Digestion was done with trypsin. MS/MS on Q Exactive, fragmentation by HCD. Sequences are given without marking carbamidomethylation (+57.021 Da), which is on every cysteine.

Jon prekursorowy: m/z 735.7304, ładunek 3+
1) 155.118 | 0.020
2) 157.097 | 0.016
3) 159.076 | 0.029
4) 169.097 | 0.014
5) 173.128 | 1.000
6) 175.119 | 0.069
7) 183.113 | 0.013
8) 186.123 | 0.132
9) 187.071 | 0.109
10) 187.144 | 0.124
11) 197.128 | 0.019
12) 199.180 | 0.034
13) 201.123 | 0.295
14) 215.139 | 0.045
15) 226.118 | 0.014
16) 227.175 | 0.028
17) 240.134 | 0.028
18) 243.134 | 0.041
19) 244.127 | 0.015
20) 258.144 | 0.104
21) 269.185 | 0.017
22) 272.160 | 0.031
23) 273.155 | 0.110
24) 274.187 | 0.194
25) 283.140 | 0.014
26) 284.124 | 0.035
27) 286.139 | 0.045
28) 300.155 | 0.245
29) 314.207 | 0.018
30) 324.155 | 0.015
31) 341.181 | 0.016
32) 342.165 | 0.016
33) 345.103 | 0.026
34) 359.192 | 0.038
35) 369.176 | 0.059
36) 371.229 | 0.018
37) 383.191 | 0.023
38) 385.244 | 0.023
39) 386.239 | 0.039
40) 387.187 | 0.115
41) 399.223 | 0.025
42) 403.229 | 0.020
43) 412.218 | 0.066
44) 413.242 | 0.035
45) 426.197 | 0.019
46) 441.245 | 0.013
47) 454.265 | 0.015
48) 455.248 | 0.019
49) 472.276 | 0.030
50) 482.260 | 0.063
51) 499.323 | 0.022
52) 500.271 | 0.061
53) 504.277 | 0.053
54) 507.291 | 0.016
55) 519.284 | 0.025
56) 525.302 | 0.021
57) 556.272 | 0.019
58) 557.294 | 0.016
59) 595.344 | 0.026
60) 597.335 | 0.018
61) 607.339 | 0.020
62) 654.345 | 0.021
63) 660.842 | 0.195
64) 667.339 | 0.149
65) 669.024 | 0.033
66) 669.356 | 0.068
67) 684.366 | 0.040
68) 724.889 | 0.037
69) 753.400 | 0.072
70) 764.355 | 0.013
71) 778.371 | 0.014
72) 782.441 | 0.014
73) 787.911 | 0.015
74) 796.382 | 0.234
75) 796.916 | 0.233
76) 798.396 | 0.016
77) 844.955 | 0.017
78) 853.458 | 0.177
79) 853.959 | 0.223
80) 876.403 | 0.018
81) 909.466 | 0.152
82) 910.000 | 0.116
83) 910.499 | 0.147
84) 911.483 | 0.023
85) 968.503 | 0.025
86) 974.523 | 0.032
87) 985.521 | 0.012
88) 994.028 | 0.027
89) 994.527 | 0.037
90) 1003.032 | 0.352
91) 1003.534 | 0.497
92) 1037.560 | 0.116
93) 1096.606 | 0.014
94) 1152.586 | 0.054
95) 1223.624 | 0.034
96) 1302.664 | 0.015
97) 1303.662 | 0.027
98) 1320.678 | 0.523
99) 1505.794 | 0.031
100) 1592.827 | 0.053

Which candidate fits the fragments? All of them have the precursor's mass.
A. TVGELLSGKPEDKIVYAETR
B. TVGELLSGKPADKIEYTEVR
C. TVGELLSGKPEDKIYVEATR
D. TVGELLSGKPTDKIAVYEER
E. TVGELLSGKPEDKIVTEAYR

The peptide is TVGELLSGKPADKIEYTEVR (B). Matched b and y fragment ions: 17 for A, 26 for B, 17 for C, 18 for D and 17 for E.

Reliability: 99%
Assignments:
m/z 157.10: internal VG
m/z 159.08: internal GE-CO
m/z 169.10: internal PA
m/z 173.13: a2+
m/z 175.12: y1+
m/z 183.11: b2-H2O+
m/z 186.12: internal GK
m/z 187.07: internal GE
m/z 199.18: internal LL-CO
m/z 201.12: b2+
m/z 215.14: internal EL-CO
m/z 227.18: internal LL
m/z 240.13: b3-H2O+
m/z 243.13: internal EL
m/z 244.13: y4-NH3++
m/z 258.14: b3+
m/z 273.16: internal SGK
m/z 274.19: y2+
m/z 284.12: internal PAD
m/z 286.14: internal VGE
m/z 300.16: internal GEL
m/z 314.21: internal LLS
m/z 359.19: a4+
m/z 369.18: b4-H2O+
m/z 371.23: internal KIE
m/z 386.24: internal LSGK
m/z 387.19: b4+
m/z 399.22: internal VGEL
m/z 403.23: y3+
m/z 412.22: internal KPAD
m/z 413.24: internal GELL
m/z 472.28: a5+
m/z 482.26: b5-H2O+
m/z 500.27: b5+
m/z 504.28: y4+
m/z 519.28: y8++
m/z 525.30: internal PADKI
m/z 595.34: b6-H2O+
m/z 654.35: internal PADKIE
m/z 660.84: y11++
m/z 667.34: y5+
m/z 669.02: y18+++
m/z 669.36: y18+++ 13C
m/z 724.89: y12++
m/z 753.40: y13++
m/z 778.37: y6-H2O+
m/z 787.91: y14-H2O++
m/z 796.38: y6+
m/z 796.92: y14++
m/z 853.46: y15++
m/z 853.96: y15++ 13C
m/z 909.47: y7+
m/z 910.00: y16++
m/z 910.50: y16++ 13C
m/z 974.52: y17++
m/z 994.03: y18-H2O++
m/z 994.53: y18-NH3++
m/z 1003.03: y18++
m/z 1003.53: y18++ 13C
m/z 1037.56: y8+
m/z 1152.59: y9+
m/z 1223.62: y10+
m/z 1302.66: y11-H2O+
m/z 1303.66: y11-NH3+
m/z 1320.68: y11+
m/z 1505.79: y13+
m/z 1592.83: y14+